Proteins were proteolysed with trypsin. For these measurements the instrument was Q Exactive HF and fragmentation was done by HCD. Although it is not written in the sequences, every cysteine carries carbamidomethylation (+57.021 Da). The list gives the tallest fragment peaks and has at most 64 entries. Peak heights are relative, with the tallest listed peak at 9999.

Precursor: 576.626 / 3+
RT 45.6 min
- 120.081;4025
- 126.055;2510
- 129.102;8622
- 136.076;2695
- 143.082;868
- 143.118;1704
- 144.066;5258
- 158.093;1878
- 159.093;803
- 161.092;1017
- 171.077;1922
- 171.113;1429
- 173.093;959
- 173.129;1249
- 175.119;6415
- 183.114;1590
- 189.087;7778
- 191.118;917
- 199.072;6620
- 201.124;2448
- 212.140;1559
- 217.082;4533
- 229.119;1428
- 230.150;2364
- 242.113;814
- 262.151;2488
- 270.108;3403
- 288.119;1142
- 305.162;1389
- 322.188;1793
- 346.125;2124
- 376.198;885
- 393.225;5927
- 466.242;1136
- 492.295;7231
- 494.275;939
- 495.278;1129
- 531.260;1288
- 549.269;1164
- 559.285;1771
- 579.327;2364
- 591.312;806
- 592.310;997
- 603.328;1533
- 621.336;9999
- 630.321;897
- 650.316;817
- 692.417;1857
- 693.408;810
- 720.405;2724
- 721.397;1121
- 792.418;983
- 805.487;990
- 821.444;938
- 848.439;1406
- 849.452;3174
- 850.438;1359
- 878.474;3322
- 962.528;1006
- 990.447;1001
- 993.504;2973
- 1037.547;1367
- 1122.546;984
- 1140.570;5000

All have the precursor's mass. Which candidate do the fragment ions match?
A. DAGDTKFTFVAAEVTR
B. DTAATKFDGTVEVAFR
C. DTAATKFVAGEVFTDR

B; DTAATKFDGTVEVAFR. Compare the matched b and y ions: 1 for A, 11 for B and 5 for C.

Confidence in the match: 99%
Peak labels: 175.119 [y1], 322.188 [y2], 393.225 [y3], 492.295 [y4], 621.336 [y5], 720.405 [y6], 878.474 [y8], 993.504 [y9], 1140.570 [y10], 217.082 [b2], 288.119 [b3], 158.093 [y1-NH3], 305.162 [y2-NH3], 376.198 [y3-NH3], 603.328 [y5-H2O], 199.072 [b2-H2O], 270.108 [b3-H2O], 990.447 [b10-H2O], 189.087 [a2], 143.082 [AA internal], 143.118 [VA-CO internal], 171.113 [VA internal], 173.093 [TA internal], 173.129 [TV-CO internal], 183.114 [TV-H2O internal], 201.124 [TV internal], 212.140 [TK-H2O internal], 229.119 [VE internal], 230.150 [TK internal], 120.081 [immonium F]